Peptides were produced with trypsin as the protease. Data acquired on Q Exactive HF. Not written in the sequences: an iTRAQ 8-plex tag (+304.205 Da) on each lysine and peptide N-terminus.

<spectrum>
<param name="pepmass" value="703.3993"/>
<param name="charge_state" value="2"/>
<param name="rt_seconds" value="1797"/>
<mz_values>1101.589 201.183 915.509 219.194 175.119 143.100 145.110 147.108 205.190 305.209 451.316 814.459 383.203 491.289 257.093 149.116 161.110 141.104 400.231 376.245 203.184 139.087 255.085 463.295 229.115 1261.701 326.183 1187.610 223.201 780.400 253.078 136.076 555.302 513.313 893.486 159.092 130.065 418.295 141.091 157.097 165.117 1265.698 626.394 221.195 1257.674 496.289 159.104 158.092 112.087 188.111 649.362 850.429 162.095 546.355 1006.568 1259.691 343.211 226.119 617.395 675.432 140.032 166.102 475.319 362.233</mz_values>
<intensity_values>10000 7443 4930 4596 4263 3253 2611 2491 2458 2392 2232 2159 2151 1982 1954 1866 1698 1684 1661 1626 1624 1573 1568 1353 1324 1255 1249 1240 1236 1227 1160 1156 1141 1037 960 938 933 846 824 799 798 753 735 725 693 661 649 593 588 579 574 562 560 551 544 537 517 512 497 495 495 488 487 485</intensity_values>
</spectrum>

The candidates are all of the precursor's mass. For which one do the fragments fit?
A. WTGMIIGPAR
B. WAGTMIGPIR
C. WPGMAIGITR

Select A (WTGMIIGPAR).

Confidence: 0.99
Ion assignments: 112.087 (imm(R-NH3)); 158.092 (y1-NH3); 159.092 (imm(W)); 175.119 (y1); 226.119 (internal-GPA); 326.183 (y3-NH3); 343.211 (y3); 383.203 (y4-NH3); 400.231 (y4); 463.295 (a1); 491.289 (b1); 496.289 (y5-NH3); 513.313 (y5); 626.394 (y6); 649.362 (b3); 780.400 (b4); 814.459 (y8); 893.486 (b5); 915.509 (y9); 1006.568 (b6)